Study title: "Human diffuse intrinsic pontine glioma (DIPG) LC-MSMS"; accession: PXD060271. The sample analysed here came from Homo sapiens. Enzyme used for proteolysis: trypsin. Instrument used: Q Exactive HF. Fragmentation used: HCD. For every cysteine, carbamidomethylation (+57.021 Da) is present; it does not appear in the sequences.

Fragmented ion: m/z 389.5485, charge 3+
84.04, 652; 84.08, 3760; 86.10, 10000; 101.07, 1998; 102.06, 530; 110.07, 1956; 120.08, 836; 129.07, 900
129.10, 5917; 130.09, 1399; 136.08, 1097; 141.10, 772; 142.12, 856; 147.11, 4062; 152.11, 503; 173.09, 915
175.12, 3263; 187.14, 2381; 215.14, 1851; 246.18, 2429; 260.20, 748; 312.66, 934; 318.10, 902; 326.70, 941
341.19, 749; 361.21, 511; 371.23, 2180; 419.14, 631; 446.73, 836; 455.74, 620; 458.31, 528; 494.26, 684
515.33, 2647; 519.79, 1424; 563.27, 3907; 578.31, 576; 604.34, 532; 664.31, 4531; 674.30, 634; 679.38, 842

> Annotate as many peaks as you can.
84.04,E-H2O immonium
84.08,K-NH3 immonium
86.10,L/I immonium
101.07,a2
102.06,E immonium
110.07,H immonium
120.08,b3-H2O(2+)
129.07,b2
175.12,y1
326.70,y6(2+)
446.73,y8-H2O(2+)
455.74,y8(2+)
458.31,y4
515.33,y5
519.79,y9(2+)

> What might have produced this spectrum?
1. GAKEEHGGLIR - 99%

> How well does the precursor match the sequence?
A theoretical m/z of 389.5474 puts the error at +2.8 ppm.

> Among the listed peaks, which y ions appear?
y1, y4, y5, y6, y8 and y9.